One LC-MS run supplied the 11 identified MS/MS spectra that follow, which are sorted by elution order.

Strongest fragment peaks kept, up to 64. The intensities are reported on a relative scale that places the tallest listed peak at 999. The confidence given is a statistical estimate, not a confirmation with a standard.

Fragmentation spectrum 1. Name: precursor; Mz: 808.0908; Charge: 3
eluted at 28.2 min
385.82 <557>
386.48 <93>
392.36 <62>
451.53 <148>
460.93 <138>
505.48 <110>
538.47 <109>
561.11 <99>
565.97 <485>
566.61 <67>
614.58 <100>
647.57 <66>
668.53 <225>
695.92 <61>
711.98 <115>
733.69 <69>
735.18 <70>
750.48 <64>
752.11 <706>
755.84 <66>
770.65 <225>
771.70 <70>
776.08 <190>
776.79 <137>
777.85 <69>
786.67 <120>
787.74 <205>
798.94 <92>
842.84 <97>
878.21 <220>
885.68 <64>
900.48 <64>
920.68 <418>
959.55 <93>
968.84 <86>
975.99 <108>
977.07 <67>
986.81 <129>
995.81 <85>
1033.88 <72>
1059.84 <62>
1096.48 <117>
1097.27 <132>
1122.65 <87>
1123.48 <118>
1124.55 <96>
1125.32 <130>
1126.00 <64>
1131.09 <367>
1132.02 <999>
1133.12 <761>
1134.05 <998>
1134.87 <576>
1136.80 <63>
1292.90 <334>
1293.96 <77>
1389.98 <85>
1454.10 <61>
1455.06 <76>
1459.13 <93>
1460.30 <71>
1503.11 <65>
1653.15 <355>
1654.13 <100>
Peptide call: (tmtpro)-SLYHDISGDTSGDYRK(tmtpro) (secure)
Explained intensity: 41% | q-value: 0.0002 | Protein match: Annexin A11 (ANXA11, P50995) | Measured neutral mass: 2421.251 Da
Assigned peaks: [(385.82, "y3^2+"), (392.36, "b1"), (451.53, "y1"), (460.93, "b5^2+"), (505.48, "b2"), (561.11, "b7^2+"), (565.97, "y7^2+"), (614.58, "y8-H2O^2+"), (668.53, "b3"), (752.11, "y11^2+"), (770.65, "y3"), (771.70, "y3 isotope"), (878.21, "y13^2+"), (885.68, "y4"), (920.68, "b5"), (959.55, "y14^2+"), (986.81, "b15^2+"), (1033.88, "b6"), (1292.90, "b9"), (1293.96, "b9 isotope"), (1389.98, "y10"), (1503.11, "y11"), (1653.15, "b13"), (1654.13, "b13 isotope")]

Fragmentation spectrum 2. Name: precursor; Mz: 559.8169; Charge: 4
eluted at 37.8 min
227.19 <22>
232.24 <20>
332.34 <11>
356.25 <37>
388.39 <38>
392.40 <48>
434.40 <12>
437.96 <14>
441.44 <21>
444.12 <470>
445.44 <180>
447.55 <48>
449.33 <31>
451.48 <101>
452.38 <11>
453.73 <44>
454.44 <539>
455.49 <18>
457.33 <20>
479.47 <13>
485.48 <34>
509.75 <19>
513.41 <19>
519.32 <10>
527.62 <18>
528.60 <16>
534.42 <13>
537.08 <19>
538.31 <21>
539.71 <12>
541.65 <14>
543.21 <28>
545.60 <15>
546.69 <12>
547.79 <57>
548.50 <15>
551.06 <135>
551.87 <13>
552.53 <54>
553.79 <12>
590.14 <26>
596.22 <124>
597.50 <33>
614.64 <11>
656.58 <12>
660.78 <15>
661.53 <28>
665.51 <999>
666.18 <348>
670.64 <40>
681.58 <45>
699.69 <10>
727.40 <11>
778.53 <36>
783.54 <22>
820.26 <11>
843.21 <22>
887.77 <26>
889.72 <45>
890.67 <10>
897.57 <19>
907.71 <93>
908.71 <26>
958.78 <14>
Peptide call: (tmtpro)-EYWNK(tmtpro)PEETK(tmtpro) (secure)
Explained intensity: 52% | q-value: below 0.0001 | Protein match: Malonate--CoA ligase ACSF3, mitochondrial (ACSF3, Q4G176) | Measured neutral mass: 2235.238 Da
Assigned peaks: [(445.44, "y5-H2O^2+"), (451.48, "y1"), (452.38, "y1 isotope"), (454.44, "y5^2+"), (552.53, "y2"), (597.50, "b2"), (661.53, "y6-H2O^2+"), (665.51, "b5^2+"), (670.64, "y6^2+"), (681.58, "y3"), (778.53, "b7^2+"), (783.54, "b3"), (843.21, "b8^2+"), (907.71, "y5"), (908.71, "y5 isotope")]

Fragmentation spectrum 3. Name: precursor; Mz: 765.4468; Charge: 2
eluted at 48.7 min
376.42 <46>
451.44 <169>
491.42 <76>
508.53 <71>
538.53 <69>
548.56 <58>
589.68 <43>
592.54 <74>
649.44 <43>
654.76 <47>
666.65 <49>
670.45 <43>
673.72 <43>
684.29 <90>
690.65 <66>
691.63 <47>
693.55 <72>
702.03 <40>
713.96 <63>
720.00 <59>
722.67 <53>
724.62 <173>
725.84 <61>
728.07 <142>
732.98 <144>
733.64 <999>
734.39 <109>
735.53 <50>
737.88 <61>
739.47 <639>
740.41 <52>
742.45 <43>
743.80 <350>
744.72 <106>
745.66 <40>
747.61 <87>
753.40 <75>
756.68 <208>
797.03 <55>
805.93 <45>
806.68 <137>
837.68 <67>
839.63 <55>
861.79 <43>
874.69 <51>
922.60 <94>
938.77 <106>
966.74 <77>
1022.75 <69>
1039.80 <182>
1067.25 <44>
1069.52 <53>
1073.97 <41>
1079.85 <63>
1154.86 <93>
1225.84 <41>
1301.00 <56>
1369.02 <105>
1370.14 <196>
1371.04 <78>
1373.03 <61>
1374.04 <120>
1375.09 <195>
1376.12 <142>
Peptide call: (tmtpro)-ADTTIC(cam)LK(tmtpro) (secure)
Explained intensity: 23% | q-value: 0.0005 | Protein match: Receptor-type tyrosine-protein phosphatase C (PTPRC, P08575) | Measured neutral mass: 1528.879 Da
Assigned peaks: [(376.42, "b1"), (451.44, "y1"), (491.42, "b2"), (592.54, "b3"), (693.55, "b4"), (724.62, "y3"), (756.68, "precursor-H2O^2+"), (806.68, "b5"), (837.68, "y4"), (938.77, "y5"), (966.74, "b6"), (1022.75, "y6-NH3"), (1039.80, "y6"), (1079.85, "b7"), (1154.86, "y7")]

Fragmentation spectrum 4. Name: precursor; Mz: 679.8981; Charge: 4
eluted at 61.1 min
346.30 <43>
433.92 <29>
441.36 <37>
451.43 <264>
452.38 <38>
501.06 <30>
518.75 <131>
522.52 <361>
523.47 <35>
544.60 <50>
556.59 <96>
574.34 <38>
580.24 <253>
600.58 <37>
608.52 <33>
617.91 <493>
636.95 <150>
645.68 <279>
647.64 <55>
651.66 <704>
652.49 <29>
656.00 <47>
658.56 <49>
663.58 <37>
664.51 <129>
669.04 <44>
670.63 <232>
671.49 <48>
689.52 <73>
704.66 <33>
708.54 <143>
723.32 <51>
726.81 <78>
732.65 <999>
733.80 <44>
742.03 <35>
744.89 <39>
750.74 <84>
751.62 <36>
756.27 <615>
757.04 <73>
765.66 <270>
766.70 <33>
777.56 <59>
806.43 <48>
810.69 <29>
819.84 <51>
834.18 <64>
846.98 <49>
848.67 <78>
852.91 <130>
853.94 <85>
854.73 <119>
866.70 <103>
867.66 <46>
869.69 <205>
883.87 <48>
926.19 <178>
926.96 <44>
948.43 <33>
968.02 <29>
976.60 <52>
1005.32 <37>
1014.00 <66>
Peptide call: (tmtpro)-RDDSTK(tmtpro)LELALTGGEAK(tmtpro) (secure)
Explained intensity: 64% | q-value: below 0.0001 | Protein match: A-kinase anchor protein 1, mitochondrial (AKAP1, Q92667) | Measured neutral mass: 2715.563 Da
Assigned peaks: [(451.43, "y1"), (452.38, "y1 isotope"), (522.52, "y2"), (523.47, "y2 isotope"), (556.59, "b9^3+"), (580.24, "b10^3+"), (617.91, "b11^3+"), (651.66, "y3"), (652.49, "y3 isotope"), (663.58, "a3"), (708.54, "y4"), (732.65, "b15^3+"), (756.27, "b16^3+"), (765.66, "y5"), (766.70, "y5 isotope"), (834.18, "b9^2+"), (848.67, "y6-H2O"), (866.70, "y6"), (867.66, "y6 isotope"), (869.69, "b10^2+"), (926.19, "b11^2+"), (1014.00, "y14^2+")]

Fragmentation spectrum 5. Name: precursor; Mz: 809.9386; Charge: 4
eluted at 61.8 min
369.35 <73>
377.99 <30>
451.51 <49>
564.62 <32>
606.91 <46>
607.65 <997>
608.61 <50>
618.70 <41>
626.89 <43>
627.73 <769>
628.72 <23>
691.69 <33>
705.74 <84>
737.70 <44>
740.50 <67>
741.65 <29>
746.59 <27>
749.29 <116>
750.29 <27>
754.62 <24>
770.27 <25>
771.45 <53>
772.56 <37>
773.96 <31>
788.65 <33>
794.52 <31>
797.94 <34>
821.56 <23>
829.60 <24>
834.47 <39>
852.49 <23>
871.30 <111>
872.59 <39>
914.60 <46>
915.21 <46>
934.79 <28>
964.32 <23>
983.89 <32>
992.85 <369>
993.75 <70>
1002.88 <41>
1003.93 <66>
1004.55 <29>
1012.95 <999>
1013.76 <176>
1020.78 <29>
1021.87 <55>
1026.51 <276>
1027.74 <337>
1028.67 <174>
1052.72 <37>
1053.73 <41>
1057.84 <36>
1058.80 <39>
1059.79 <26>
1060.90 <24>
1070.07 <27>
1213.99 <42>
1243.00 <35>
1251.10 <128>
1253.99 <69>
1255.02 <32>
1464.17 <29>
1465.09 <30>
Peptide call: (tmtpro)-K(tmtpro)PTYDPVSEDQDPLSSDFK(tmtpro)R (secure)
Explained intensity: 60% | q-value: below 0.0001 | Protein match: Activated CDC42 kinase 1 (TNK2, Q07912) | Measured neutral mass: 3235.725 Da
Assigned peaks: [(607.65, "y2"), (608.61, "y2 isotope"), (627.73, "y8^2+"), (705.74, "b7^2+"), (737.70, "b1"), (749.29, "y10^2+ or b8^2+"), (754.62, "y3"), (871.30, "y12^2+ or b10^2+"), (914.60, "y13^2+"), (964.32, "y14^2+"), (992.85, "b12^2+"), (1012.95, "y15^2+"), (1213.99, "b5"), (1251.10, "y19^2+"), (1253.99, "y8"), (1255.02, "y8 isotope")]

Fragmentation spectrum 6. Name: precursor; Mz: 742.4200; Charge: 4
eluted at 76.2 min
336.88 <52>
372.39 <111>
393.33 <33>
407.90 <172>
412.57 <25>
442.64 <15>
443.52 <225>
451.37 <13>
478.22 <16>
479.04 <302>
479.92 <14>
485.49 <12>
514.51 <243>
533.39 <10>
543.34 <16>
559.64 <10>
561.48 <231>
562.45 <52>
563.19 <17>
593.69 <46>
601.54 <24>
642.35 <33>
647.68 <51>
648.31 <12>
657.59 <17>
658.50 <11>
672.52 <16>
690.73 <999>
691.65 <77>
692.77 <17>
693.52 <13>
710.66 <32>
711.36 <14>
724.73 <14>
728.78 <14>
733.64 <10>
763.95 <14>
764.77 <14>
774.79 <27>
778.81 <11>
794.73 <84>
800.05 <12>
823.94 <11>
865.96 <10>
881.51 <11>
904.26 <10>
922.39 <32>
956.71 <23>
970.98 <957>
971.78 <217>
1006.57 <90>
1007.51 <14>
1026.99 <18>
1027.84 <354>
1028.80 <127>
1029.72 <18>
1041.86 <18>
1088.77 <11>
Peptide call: (tmtpro)-GAPAAAAAAAPPPTPAPPPPPAPVAAAAPAR (probable)
Explained intensity: 73% | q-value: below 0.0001 | Protein match: Sterile alpha motif domain-containing protein 1 (SAMD1, Q6SPF0) | Measured neutral mass: 2965.651 Da
Assigned peaks: [(336.88, "b5^2+"), (372.39, "b6^2+"), (407.90, "b7^2+"), (412.57, "y9^2+"), (443.52, "b8^2+"), (479.04, "b9^2+"), (514.51, "b10^2+"), (593.69, "y13^2+"), (601.54, "b4"), (690.73, "y15^2+"), (774.79, "y17^2+"), (794.73, "b16^2+"), (922.39, "y20^2+"), (956.71, "b9"), (970.98, "y21^2+"), (1027.84, "b10 or b21-H2O^2+")]

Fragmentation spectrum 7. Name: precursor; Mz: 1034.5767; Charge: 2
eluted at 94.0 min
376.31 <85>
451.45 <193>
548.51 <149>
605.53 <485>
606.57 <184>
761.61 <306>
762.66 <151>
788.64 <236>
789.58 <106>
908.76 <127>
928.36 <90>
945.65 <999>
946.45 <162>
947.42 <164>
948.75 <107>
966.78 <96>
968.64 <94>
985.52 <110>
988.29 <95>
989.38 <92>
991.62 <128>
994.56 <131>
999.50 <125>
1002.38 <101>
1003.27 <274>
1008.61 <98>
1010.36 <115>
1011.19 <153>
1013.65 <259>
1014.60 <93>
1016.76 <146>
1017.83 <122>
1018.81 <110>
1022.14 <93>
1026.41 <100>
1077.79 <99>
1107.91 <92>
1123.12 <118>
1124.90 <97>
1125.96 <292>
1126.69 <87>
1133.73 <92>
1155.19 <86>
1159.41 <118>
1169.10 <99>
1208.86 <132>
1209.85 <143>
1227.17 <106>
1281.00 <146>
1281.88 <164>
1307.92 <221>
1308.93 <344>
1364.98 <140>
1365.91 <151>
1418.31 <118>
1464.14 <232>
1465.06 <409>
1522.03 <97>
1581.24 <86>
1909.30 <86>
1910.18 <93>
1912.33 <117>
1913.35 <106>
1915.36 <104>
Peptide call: (tmtpro)-ALALDC(cam)EMVGVGPK(tmtpro) (secure)
Explained intensity: 32% | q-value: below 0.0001 | Protein match: RNA exonuclease 4 (REXO4, Q9GZR2) | Measured neutral mass: 2067.139 Da
Assigned peaks: [(376.31, "b1"), (451.45, "y1"), (548.51, "y2"), (605.53, "y3"), (606.57, "y3 isotope"), (761.61, "y5"), (762.66, "y5 isotope"), (788.64, "b5"), (789.58, "b5 isotope"), (948.75, "b6"), (991.62, "y7"), (1077.79, "b7"), (1208.86, "b8"), (1281.00, "y9"), (1307.92, "b9"), (1364.98, "b10"), (1365.91, "b10 isotope"), (1464.14, "b11")]

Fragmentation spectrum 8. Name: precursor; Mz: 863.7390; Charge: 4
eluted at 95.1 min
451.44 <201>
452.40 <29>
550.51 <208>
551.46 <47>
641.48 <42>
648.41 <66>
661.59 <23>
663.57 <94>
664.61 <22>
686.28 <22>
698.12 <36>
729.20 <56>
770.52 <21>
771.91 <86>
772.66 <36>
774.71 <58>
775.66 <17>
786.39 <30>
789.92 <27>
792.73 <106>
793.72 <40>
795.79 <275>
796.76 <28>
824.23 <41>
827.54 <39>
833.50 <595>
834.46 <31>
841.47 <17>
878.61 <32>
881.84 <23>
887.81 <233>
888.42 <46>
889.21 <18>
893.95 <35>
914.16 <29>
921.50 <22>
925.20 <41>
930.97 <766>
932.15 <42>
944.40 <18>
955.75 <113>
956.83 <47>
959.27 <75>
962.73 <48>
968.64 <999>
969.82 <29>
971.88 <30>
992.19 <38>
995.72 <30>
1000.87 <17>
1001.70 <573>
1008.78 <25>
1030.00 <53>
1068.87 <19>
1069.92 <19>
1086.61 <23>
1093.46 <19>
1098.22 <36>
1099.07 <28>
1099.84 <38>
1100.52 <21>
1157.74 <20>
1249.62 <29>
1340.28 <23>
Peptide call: (tmtpro)-GVEAIPEGSHIK(tmtpro)DNEQALYELVK(tmtpro) (secure)
Explained intensity: 77% | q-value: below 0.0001 | Protein match: Mesoderm induction early response protein 1 (MIER1, Q8N108) | Measured neutral mass: 3450.927 Da
Assigned peaks: [(451.44, "y1"), (452.40, "y1 isotope"), (550.51, "y2"), (551.46, "y2 isotope"), (641.48, "b10^2+"), (661.59, "b4"), (663.57, "y3"), (664.61, "y3 isotope"), (698.12, "b11^2+"), (771.91, "b16^3+"), (792.73, "y4"), (793.72, "y4 isotope"), (795.79, "b17^3+"), (833.50, "b18^3+"), (887.81, "b19^3+ or y18-H2O^3+"), (914.16, "b12^2+"), (930.97, "b20^3+"), (955.75, "y5"), (956.83, "y5 isotope"), (968.64, "b21^3+"), (1001.70, "b22^3+"), (1068.87, "y6")]

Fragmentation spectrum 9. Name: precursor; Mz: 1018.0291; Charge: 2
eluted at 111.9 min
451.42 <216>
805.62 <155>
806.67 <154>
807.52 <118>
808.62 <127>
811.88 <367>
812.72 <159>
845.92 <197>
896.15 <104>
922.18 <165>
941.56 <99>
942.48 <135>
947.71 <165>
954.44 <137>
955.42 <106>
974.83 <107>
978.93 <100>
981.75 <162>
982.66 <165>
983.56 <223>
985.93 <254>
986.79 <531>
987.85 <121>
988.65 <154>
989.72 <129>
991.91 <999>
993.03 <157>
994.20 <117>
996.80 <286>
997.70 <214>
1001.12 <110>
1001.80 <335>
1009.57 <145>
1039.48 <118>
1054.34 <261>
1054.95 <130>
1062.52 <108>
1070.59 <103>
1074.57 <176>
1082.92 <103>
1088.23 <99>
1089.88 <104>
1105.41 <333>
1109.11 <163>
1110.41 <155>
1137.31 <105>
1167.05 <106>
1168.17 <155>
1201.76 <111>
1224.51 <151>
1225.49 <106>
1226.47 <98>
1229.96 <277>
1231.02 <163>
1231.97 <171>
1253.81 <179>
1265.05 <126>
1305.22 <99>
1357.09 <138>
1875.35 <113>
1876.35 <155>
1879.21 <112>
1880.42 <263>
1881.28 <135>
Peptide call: (tmtpro)-EMDNFLAQMEAK(tmtpro) (probable)
Explained intensity: 6% | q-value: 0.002 | Protein match: DnaJ homolog subfamily C member 9 (DNAJC9, Q8WXX5) | Measured neutral mass: 2034.044 Da
Assigned peaks: [(451.42, "y1"), (941.56, "b5"), (981.75, "y6"), (1253.81, "b8")]

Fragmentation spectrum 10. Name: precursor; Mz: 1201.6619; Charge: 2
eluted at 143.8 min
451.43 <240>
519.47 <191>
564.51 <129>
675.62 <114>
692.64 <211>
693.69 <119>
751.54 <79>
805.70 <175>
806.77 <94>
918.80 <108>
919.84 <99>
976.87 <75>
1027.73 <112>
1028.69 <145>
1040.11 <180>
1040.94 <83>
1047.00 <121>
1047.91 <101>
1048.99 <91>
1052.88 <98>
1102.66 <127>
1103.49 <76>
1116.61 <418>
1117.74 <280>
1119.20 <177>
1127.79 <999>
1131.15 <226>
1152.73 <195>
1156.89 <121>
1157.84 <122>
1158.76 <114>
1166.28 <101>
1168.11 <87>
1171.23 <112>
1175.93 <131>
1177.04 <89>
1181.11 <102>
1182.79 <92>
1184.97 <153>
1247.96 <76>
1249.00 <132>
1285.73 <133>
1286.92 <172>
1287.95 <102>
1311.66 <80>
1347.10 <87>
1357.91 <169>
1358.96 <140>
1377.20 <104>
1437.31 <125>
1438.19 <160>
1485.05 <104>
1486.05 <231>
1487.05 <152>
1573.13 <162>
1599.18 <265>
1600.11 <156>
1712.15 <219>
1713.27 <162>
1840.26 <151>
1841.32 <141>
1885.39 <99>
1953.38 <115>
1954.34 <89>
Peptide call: (tmtpro)-VDMTFEEEAQLLQLK(tmtpro) (secure)
Explained intensity: 20% | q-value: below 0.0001 | Protein match: Peptidyl-prolyl cis-trans isomerase FKBP8 (FKBP8, Q14318) | Measured neutral mass: 2401.309 Da
Assigned peaks: [(451.43, "y1"), (519.47, "b2"), (564.51, "y2"), (675.62, "y3-NH3"), (692.64, "y3"), (693.69, "y3 isotope"), (751.54, "b4"), (805.70, "y4"), (806.77, "y4 isotope"), (918.80, "y5"), (976.87, "b14^2+"), (1027.73, "b6"), (1285.73, "b8"), (1357.91, "y9-H2O")]

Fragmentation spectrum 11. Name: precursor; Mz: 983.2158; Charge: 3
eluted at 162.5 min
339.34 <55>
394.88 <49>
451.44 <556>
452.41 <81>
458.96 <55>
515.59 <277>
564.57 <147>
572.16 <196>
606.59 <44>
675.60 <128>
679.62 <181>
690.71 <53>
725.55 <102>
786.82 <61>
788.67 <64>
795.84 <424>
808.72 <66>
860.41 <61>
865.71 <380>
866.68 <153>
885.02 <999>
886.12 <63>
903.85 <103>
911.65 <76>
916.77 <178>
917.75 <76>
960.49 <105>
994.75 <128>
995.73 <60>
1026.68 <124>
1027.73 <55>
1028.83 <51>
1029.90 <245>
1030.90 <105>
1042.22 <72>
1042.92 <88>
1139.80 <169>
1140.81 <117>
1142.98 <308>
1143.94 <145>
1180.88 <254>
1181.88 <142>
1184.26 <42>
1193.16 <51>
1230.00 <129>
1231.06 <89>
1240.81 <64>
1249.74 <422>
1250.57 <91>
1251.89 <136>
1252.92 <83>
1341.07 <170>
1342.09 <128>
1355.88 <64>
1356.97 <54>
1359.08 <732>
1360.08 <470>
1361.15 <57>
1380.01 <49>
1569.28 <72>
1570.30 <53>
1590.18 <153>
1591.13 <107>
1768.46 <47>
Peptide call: (tmtpro)-QLELQILSEPIQAWEGEDIK(tmtpro) (secure)
Explained intensity: 71% | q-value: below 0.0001 | Protein match: Rho guanine nucleotide exchange factor 6 (ARHGEF6, Q15052) | Measured neutral mass: 2946.626 Da
Assigned peaks: [(451.44, "y1"), (452.41, "y1 isotope"), (458.96, "b5^2+"), (515.59, "b6^2+"), (564.57, "y2"), (572.16, "b7^2+"), (675.60, "b3"), (679.62, "y3"), (690.71, "y9^2+"), (786.82, "y11-H2O^2+"), (788.67, "b4"), (795.84, "y11^2+"), (808.72, "y4"), (860.41, "y12^2+"), (865.71, "y5"), (866.68, "y5 isotope"), (903.85, "y13^2+"), (916.77, "b5"), (917.75, "b5 isotope"), (960.49, "y14^2+"), (994.75, "y6"), (995.73, "y6 isotope"), (1029.90, "b6"), (1030.90, "b6 isotope"), (1042.22, "b15^2+"), (1142.98, "b7"), (1143.94, "b7 isotope"), (1180.88, "y7"), (1181.88, "y7 isotope"), (1230.00, "b8"), (1231.06, "b8 isotope"), (1251.89, "y8"), (1252.92, "y8 isotope"), (1341.07, "b9-H2O"), (1342.09, "b9-H2O isotope"), (1359.08, "b9"), (1360.08, "b9 isotope"), (1380.01, "y9"), (1569.28, "b11"), (1570.30, "b11 isotope"), (1590.18, "y11"), (1591.13, "y11 isotope")]

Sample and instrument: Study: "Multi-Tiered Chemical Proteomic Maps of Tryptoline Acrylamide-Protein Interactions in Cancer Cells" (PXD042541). Species of origin: Homo sapiens. The sample: strain: Ramos; material: cells. Digestion enzyme: trypsin. Fragmentation was carried out by CID. The fragment scans are low resolution (about ±0.5 m/z).